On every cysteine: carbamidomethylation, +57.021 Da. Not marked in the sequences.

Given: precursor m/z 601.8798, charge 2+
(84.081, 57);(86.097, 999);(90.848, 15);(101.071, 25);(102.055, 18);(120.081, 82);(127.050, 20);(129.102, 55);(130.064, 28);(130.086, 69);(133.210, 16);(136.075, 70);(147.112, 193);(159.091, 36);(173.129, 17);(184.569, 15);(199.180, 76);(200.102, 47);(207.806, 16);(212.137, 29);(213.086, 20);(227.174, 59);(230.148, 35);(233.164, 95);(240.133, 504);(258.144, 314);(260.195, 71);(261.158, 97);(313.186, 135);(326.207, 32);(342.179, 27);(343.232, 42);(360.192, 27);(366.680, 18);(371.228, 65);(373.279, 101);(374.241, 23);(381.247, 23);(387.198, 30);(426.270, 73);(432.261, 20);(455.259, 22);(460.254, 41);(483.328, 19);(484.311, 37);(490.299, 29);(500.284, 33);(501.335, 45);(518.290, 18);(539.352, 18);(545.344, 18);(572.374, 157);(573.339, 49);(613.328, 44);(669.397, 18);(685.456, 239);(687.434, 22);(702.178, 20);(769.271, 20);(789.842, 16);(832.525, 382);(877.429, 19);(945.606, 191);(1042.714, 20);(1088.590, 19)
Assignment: (+42.01)-KSLFITPVKK (85%) or K(+42.01)SLFITPVKK (10%)
These differ only in where the modification sits.
Mods: acetylation on the N-terminus
Calculated mass: 1201.7434 Da
Matched intensity: 72%
Backbone bonds with an ion: 5 of 9
Precursor neutral mass: 1201.745 Da
Identified fragments for the first candidate:
86.097	imm L/I
240.133	b2-H2O+
832.525	y7+
258.144	b2+
685.456	y6+
147.112	y1+
945.606	y8+
572.374	y5+
261.158	internal LF
233.164	internal LF-CO
120.081	imm F
426.270	internal TPVK
130.086	y1-NH3+
371.228	b3+
84.081	imm K-NH3
129.102	y1-H2O+
343.232	y6++
230.148	a2+
500.284	b4-H2O+
490.299	a4+
374.241	internal LFI
518.290	b4+

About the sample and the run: The sample comes from Homo sapiens. Spectra were acquired on Q Exactive.